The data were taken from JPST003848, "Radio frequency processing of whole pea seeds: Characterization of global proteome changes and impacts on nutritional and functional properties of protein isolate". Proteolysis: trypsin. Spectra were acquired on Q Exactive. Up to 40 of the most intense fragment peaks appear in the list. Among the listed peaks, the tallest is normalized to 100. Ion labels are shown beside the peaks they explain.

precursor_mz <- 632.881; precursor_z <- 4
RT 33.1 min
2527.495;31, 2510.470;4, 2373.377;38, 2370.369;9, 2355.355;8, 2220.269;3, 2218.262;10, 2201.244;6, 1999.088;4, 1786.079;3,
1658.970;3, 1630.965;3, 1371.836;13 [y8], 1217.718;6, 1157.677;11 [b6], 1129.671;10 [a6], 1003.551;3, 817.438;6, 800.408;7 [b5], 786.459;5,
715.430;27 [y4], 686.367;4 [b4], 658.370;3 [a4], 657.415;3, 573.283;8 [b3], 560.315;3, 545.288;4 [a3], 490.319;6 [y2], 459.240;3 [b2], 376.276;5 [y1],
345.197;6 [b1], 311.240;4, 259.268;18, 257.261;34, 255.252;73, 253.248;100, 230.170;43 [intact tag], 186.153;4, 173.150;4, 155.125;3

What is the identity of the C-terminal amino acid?
Lysine, K.

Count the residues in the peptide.
14 residues long.

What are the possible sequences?
[+229.1629]-DNNLNK[+229.1629]PTTK[+229.1629]PQNK[+229.1629]
Confidence: 0.99
Close rivals: none close

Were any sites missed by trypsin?
Zero missed sites.

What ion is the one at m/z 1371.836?
Ion y8 is the peak at m/z 1371.836: the last 8 residues (PTTKPQNK), charge 1+.